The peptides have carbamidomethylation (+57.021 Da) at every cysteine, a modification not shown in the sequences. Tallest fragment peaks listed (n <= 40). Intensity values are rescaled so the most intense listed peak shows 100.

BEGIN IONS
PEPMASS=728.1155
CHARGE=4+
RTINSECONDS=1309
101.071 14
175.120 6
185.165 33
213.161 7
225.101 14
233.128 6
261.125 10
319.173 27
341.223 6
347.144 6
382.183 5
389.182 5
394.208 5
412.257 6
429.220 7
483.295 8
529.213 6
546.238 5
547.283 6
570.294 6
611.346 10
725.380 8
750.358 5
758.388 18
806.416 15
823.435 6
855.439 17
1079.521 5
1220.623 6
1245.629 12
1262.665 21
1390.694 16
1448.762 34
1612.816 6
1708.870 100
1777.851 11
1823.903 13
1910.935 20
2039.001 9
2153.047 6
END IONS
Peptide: LVQAAQM(ox)LQSDPYSVPARDYLIDGSR (confidence 99%)
Formula: C126H201N35O42S
Theoretical neutral mass: 2908.4389 Da
Cleavages seen: 17 of 25
Species: Homo sapiens
Stretches of unproven order: L1-V2, S14-V15, P16-D19, Y20-L21, I22-D23, G24-S25
Identified fragments:
immonium Q	101.07
y1	175.12
a2	185.17
b2	213.16
PY-CO internal	233.13
PY internal	261.13
y3	319.17
b3	341.22
b4	412.26
b5	483.30
y5	547.28
y15+++	570.29
b6	611.35
b7	758.39
y14++	806.42
y7	823.44
y11-NH3	1245.63
y11	1262.67
y13	1448.76
y15	1708.87
y16	1823.90
y17	1910.94
y18	2039.00

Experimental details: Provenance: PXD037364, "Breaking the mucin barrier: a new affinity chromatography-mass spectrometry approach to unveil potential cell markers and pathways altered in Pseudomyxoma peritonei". Species in the dataset: Homo sapiens and Trypanosoma cruzi cruzi. For digestion, trypsin was used. These spectra were measured on TripleTOF 6600.